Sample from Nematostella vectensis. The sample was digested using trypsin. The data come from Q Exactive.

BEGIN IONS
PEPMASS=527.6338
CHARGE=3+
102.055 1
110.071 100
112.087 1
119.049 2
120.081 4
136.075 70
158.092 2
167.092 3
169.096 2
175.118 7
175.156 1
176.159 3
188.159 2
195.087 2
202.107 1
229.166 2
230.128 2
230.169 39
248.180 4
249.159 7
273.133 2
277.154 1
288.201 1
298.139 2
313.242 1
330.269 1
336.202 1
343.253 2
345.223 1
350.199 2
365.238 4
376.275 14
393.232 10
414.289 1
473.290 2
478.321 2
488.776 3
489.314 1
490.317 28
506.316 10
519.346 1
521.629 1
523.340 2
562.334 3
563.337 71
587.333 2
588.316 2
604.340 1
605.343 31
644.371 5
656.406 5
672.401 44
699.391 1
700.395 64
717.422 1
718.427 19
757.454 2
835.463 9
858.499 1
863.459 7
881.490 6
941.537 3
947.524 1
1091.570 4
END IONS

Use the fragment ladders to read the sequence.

The precursor ion at m/z 527.6338 carries charge 3+, so its neutral mass is 1579.880 Da.

Take water plus a proton (19.018) as the start and read the y series from the C-terminus:
y1 376.275: +357.257 = K(+229.16)
y2 490.317: +114.042 = N
y3 605.343: +115.026 = D
y4 718.427: +113.084 = L/I
y5 881.490: +163.063 = Y
Whole peptide (MH+) minus the last y ion: 699.40 = a stretch of undetermined residues

Take a proton (1.007) as the start and read the b series from the N-terminus:
b1 393.232: +392.225 = Y with the terminal +229.16
b2 506.316: +113.084 = L/I
b3 563.337: +57.021 = G
b4 700.395: +137.058 = H
b5 863.459: +163.064 = Y
b7 1091.570: +228.111 = a mass that would fit D + L/I, or E + V, or M + P
Mass difference, last b ion to MH+ minus H2O: 471.31 = a mass that would fit K(+229.16) + N

We match the spectrum to [+229.1629]-YIGHYLDNK[+229.1629], calculated mass 1579.876 Da. The ladders do not distinguish L from I.

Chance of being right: 99%
Ions assigned:
  376.275 y1 +K[+229.1629]
  490.317 y2 +N
  605.343 y3 +D
  718.427 y4 +L
  881.490 y5 +Y
  393.232 b1 +[+229.1629]-Y
  506.316 b2 +I
  563.337 b3 +G
  700.395 b4 +H
  863.459 b5 +Y
  488.776 b6++ +L
  1091.570 b7 +D
  473.290 y2-NH3
  587.333 y3-H2O
  588.316 y3-NH3
  365.238 a1
  478.321 a2
  672.401 a4
  835.463 a5
  521.629 p-H2O+++
  167.092 internal GH-CO
  195.087 internal GH
  249.159 internal YL-CO
  277.154 internal YL
  110.071 imm H
  136.075 imm Y
  230.169 tag ion